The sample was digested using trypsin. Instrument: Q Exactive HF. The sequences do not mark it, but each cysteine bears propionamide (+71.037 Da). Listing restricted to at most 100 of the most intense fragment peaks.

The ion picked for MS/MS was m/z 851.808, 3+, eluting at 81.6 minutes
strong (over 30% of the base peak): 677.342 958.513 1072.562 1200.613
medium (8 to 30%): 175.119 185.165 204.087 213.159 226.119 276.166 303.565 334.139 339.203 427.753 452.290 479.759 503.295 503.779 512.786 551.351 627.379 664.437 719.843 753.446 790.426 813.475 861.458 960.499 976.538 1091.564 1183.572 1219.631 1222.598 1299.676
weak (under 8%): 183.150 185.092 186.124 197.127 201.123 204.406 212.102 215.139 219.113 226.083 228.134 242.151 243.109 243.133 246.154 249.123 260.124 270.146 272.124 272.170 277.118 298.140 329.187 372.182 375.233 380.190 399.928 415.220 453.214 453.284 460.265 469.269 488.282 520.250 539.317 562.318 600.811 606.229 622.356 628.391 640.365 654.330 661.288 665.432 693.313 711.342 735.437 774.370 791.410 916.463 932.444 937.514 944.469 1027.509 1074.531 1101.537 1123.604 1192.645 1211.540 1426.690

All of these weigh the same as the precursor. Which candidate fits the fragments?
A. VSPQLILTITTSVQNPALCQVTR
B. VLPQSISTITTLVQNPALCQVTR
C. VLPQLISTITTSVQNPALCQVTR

Answer: C, VLPQLISTITTSVQNPALCQVTR. Matching the b and y ions to the spectrum gives 13 for A, 14 for B and 16 for C.

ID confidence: 0.99
What each peak is:
175.12 y1
185.17 a2
197.13 int(TI-H2O)
201.12 int(IS)
212.10 int(NP)
213.16 b2
215.14 int(TI)
226.12 int(PQ)
228.13 int(VQ)
242.15 int(QL)
243.11 int(QN)
276.17 y2
339.20 int(LPQ)
375.23 y3
479.76 y8++
503.30 y4
539.32 int(PQLIS)
551.35 b5
600.81 y10++
640.37 int(PQLIST)
664.44 b6
677.34 y5
790.43 y6
861.46 y7
958.51 y8
1072.56 y9
1183.57 y10-NH3
1200.61 y10
1299.68 y11